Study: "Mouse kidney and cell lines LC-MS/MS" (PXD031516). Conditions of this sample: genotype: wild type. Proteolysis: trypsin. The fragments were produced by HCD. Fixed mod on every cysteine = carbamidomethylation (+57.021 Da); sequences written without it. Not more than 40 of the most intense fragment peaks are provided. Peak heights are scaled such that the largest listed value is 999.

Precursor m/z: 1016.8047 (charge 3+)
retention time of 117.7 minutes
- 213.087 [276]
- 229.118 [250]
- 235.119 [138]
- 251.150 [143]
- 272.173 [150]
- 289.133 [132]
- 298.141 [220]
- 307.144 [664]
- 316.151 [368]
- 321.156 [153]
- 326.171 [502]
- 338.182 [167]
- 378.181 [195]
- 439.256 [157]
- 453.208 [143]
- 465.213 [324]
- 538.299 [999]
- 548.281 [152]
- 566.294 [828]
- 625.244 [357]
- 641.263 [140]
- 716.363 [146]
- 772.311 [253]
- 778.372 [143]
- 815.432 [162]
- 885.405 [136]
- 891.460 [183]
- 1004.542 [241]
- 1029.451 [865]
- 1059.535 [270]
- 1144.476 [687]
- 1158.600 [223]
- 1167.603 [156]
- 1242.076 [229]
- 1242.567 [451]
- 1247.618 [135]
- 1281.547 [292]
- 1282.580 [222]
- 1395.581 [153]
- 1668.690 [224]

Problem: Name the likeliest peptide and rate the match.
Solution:
1) LDSLHPDLIYNVSWNHN[Deamidated]GSLFCSACK [high]

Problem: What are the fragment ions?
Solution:
y2+	307.144
y3+	378.181
y4+	465.213
y5+	625.244
y6+	772.311
y9+	1029.451
y10+	1144.476
y11+	1281.547
y12+	1395.581
y14+	1668.690
b2+	229.118
b3+	316.151
b5+	566.294
b7+	778.372
b8+	891.460
b9+	1004.542
b10+	1167.603
y2-H2O+	289.133
b3-H2O+	298.141
b5-H2O+	548.281
a5+	538.299
internal PD	213.087
internal HP	235.119
internal LH	251.150
internal PDL	326.171
internal SLH	338.182
internal PDLI	439.256
internal DSLH	453.208
internal PDLIYN	716.363

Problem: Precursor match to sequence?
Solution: Referenced to the computed m/z of 1016.8041, the error is +0.6 ppm.

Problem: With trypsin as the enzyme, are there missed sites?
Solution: There are none.

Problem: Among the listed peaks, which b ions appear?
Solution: b2, b3, b5, b7, b8, b9 and b10.